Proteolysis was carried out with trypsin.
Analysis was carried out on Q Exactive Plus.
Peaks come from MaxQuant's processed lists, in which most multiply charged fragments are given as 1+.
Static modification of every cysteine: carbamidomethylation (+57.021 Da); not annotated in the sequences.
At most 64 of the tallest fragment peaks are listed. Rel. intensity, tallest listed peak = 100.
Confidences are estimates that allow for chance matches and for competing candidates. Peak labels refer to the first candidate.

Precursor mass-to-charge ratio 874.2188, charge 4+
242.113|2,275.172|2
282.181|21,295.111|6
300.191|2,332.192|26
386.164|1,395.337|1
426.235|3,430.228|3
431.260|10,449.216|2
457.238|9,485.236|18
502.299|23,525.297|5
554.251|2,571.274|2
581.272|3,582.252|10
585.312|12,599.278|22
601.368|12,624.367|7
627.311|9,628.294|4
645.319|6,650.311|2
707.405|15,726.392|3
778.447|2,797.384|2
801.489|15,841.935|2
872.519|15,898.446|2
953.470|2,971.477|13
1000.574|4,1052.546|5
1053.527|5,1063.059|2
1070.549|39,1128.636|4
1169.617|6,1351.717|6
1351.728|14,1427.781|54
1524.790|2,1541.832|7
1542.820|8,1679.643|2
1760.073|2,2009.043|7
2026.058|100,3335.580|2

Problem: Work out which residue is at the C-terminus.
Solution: Lysine (K)

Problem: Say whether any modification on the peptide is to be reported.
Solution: Negative.

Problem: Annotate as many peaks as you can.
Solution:
275.172	y2 +QK
332.192	y3 +G
431.260	y4 +V
502.299	y5 +A
601.368	y6 +V
801.489	y8 +SL
872.519	y9 +A
1000.574	y10 +Q
1128.636	y11 +Q
1427.781	y14 +PTT
1541.832	y15 +N
2026.058	y21
1063.059	y22 2+ +V
430.228	b4
645.319	b7 +GSA
971.477	b11
1070.549	b12 +V
1169.617	b13 +V
1524.790	y15-NH3
2009.043	y21-NH3
627.311	b7-H2O
628.294	b7-NH3
953.470	b11-H2O
1052.546	b12-H2O
1053.527	b12-NH3
1351.717	b15-H2O
242.113	internal PGS
282.181	internal VVT-H2O
300.191	internal VVT
386.164	internal PGSSG
426.235	internal PATGV
485.236	internal PGSSGV

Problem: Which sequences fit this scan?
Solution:
1) ITNTGSAPATGVVVTVPGSSGVNPTTQQASLVAVGQK (99%)

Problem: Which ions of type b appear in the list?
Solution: b4, b7, b11, b12 and b13.

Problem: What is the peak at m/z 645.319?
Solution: That's b7 at m/z 645.319, in other words the first 7 residues (ITNTGSA), charge 1+.